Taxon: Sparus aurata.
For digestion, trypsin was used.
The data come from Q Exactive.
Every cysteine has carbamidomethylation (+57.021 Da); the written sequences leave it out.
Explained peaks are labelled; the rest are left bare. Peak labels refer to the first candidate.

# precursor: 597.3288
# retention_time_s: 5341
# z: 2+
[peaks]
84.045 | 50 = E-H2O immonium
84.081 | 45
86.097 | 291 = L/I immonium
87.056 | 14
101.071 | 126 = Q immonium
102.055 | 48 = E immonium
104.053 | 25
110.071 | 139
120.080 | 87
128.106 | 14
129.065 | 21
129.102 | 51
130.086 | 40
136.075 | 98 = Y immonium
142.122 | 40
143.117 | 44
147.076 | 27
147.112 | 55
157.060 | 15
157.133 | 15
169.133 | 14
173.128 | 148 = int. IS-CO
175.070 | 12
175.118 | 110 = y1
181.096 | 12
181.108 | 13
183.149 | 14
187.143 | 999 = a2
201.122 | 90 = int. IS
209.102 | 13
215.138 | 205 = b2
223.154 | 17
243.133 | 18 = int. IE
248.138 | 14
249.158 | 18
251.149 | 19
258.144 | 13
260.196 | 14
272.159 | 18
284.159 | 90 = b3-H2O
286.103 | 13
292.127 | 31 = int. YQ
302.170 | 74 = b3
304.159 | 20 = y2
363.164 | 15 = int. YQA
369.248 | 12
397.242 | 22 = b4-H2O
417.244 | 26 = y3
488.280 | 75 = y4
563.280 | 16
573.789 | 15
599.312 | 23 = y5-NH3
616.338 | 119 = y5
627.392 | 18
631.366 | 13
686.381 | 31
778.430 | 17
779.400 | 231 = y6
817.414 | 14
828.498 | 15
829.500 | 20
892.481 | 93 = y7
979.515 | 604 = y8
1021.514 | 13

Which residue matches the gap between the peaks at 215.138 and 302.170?
The distance between the peaks is 87.032, which fits the residue mass of serine (S), 87.032.

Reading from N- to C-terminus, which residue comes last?
Arginine (R)

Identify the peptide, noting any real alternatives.
TISLYQAIER [0.99]